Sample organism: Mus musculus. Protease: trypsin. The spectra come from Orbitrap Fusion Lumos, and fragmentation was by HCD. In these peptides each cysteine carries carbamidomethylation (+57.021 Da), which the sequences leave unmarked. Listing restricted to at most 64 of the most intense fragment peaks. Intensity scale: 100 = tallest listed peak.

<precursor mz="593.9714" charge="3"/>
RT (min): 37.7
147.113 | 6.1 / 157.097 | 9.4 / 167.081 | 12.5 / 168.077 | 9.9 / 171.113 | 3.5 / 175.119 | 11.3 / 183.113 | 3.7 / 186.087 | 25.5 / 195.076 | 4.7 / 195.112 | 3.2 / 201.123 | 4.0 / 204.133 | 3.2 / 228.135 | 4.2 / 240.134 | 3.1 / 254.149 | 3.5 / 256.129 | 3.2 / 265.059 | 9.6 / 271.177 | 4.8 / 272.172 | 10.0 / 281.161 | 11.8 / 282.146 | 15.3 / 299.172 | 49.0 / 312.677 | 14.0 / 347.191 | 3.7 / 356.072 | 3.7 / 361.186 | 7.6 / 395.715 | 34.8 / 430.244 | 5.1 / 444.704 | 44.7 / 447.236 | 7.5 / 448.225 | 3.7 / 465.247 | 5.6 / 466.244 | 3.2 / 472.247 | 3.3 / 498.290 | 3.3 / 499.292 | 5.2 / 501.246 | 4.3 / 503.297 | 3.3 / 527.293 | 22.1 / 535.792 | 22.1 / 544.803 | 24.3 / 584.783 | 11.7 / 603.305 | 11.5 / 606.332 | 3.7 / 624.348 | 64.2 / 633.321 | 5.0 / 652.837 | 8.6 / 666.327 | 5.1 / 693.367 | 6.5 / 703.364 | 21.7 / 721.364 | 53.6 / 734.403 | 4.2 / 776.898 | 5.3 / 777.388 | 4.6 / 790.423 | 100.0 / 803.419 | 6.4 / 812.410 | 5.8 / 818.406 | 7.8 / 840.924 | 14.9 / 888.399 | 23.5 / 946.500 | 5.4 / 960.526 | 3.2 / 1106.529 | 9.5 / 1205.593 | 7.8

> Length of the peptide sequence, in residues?
Its length is 16 residues.

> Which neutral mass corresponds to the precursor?
1778.892 Da, found by subtracting 1.00728 from the m/z and multiplying the difference by 3.

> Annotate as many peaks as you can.
mz,ion
175.119,y1
503.297,y4
703.364,y6
818.406,y7
946.500,y8
1106.529,y9
1205.593,y10
603.305,y10++
652.837,y11++
776.898,y13++
812.410,y14++
840.924,y15++
157.097,b2
228.135,b3
465.247,y8-NH3++
803.419,y14-H2O++

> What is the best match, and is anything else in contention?
1) VGAFTVVCKDAEEAKR, probability 90%

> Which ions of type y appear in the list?
y1, y4, y6, y7, y8, y9, y10, y11, y13, y14 and y15.

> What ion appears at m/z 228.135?
m/z 228.135 represents b3, namely the first 3 residues (VGA), charge 1+.

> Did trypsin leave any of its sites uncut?
Missed sites: 2, after K9 and K15.

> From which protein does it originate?
Aspartate aminotransferase, mitochondrial (Got2, P05202), residues 288 to 303.